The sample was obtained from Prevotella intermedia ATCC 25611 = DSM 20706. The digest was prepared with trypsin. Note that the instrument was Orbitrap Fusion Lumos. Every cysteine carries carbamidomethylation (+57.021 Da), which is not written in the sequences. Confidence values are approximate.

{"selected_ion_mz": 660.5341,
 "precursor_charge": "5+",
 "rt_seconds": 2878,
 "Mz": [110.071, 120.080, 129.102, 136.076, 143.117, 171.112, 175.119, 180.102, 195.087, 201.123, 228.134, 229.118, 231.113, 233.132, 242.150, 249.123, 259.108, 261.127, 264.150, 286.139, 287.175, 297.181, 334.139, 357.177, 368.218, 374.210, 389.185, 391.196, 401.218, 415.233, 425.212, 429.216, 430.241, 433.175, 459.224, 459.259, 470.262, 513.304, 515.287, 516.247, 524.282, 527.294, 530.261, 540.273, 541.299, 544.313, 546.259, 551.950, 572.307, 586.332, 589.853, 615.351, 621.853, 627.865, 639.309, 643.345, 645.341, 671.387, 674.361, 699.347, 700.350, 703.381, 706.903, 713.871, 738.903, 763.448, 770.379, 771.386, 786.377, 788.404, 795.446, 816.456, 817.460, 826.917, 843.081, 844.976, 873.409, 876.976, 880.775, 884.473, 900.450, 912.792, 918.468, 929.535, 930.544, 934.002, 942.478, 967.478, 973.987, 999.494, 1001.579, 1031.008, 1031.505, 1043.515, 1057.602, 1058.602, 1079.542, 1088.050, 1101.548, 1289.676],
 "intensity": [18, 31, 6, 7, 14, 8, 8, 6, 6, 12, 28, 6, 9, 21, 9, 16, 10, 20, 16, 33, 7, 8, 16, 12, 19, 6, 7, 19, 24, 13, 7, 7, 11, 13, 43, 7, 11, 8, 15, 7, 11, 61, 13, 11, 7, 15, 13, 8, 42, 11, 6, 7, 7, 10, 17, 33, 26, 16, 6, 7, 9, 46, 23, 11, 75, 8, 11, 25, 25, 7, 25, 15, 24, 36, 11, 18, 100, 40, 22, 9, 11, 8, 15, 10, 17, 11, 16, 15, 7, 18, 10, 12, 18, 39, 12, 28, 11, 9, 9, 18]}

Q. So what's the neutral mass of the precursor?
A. Subtract 1.00728 from the m/z and multiply the result by 5: 3297.634 Da.

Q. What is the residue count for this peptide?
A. 29 residues in total.

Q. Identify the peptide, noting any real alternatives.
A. IGDLM[Oxidation]IITDHINFFPEHPLHGPNFPTGPR (prob. 0.99)

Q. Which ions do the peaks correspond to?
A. 175.119 (y1) | 430.241 (y4) | 527.294 (y5) | 264.150 (y5++) | 674.361 (y6) | 788.404 (y7) | 942.478 (y9) | 1079.542 (y10) | 540.273 (y10++) | 1289.676 (y12) | 645.341 (y12++) | 713.871 (y13++) | 826.917 (y15++) | 900.450 (y16++) | 973.987 (y17++) | 1031.008 (y18++) | 843.081 (y22+++) | 880.775 (y23+++) | 918.468 (y24+++) | 967.478 (y25+++) | 1043.515 (y27+++) | 171.112 (b2) | 286.139 (b3) | 546.259 (b5) | 1101.548 (b19-H2O++) | 143.117 (a2) | 374.210 (int. LM[Oxidation]I) | 433.175 (int. GDLM[Oxidation]) | 110.071 (imm(H)) | 120.080 (imm(F)) | 1031.505 (y18++ 13C)
Probable co-eluting peptide: EFGISFDVYSR (2+), giving 334.139 (b3) | 425.212 (y3) | 524.282 (y4) | 639.309 (y5) | 786.377 (y6) | 873.409 (y7)